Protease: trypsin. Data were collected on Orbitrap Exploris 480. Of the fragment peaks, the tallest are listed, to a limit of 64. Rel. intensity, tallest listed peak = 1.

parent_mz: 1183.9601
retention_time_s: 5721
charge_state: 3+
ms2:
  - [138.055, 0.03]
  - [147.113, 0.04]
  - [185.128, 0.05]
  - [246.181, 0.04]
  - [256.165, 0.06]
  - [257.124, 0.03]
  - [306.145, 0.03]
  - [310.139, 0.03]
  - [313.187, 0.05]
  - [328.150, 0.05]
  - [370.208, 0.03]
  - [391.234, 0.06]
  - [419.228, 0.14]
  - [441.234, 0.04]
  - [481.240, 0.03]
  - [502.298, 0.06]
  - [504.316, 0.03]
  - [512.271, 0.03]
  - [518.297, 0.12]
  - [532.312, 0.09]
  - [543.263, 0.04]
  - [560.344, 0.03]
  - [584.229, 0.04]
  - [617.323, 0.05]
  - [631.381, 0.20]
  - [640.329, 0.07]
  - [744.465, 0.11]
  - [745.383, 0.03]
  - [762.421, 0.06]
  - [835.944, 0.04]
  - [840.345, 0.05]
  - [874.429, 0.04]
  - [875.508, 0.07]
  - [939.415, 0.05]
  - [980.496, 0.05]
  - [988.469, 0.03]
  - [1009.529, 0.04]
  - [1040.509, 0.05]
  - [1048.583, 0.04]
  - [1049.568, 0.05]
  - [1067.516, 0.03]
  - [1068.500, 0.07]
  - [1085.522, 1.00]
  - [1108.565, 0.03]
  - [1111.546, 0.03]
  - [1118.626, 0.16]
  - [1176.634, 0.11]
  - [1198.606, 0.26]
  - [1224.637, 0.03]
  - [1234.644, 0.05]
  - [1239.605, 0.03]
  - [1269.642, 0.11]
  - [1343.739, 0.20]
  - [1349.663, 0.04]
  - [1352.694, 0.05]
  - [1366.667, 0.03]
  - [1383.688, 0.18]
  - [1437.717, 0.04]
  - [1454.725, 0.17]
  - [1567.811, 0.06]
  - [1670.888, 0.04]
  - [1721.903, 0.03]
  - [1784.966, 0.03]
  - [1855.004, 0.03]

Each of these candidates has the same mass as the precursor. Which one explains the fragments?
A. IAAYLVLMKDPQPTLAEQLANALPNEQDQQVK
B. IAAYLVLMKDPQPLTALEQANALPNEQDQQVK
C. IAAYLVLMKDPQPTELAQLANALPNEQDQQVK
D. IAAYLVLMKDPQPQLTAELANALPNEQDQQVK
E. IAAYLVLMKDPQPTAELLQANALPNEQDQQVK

C = IAAYLVLMKDPQPTELAQLANALPNEQDQQVK.

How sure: very high
Labelled peaks: y1+ (147.113) | y2+ (246.181) | y4+ (502.298) | y5+ (617.323) | y6+ (745.383) | y7+ (874.429) | y8+ (988.469) | y9+ (1085.522) | y9++ (543.263) | y10+ (1198.606) | y11+ (1269.642) | y12+ (1383.688) | y13+ (1454.725) | y14+ (1567.811) | b2+ (185.128) | b3+ (256.165) | b4+ (419.228) | b5+ (532.312) | b6+ (631.381) | b7+ (744.465) | b8+ (875.508) | b10+ (1118.626) | b12+ (1343.739) | b15+ (1670.888) | b15++ (835.944) | b17+ (1855.004) | b19++ (1048.583) | b22++ (1176.634) | y9-H2O+ (1067.516) | y9-NH3+ (1068.500) | y12-NH3+ (1366.667) | b14-H2O++ (762.421) | a4+ (391.234) | a5+ (504.316) | int(QQ) (257.124) | int(AAY) (306.145) | int(PTE-H2O) (310.139) | int(LAQ) (313.187) | int(PTE) (328.150) | int(LANA) (370.208) | int(PTEL) (441.234) | int(PTELA) (512.271) | int(PNEQD) (584.229) | int(PTELAQ) (640.329)